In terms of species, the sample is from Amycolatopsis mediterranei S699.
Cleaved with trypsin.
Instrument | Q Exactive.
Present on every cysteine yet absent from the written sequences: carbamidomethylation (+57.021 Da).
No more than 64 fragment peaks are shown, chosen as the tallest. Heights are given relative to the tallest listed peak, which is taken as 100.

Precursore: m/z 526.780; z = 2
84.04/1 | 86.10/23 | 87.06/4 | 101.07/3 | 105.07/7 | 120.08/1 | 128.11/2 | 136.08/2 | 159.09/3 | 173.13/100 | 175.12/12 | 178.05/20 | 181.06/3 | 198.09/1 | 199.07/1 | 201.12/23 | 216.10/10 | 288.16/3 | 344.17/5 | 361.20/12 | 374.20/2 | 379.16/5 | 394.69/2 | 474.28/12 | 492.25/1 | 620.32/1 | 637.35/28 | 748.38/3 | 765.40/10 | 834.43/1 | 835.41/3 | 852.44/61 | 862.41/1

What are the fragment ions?
immonium Q-NH3 (84.04), immonium L/I (86.10), immonium Q (101.07), immonium Y (136.08), immonium W (159.09), a2 (173.13), y1 (175.12), internal-SQ-H2O (198.09), b2 (201.12), internal-SQ (216.10), b3 (288.16), y2-NH3 (344.17), y2 (361.20), internal-SQY (379.16), y3 (474.28), internal-LSQY (492.25), y4-NH3 (620.32), y4 (637.35), y5-NH3 (748.38), y5 (765.40), y6-H2O (834.43), y6-NH3 (835.41), y6 (852.44)

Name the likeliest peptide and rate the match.
SLSQYLWR [0.99]

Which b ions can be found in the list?
b2 and b3.

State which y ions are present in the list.
y1, y2, y3, y4, y5 and y6.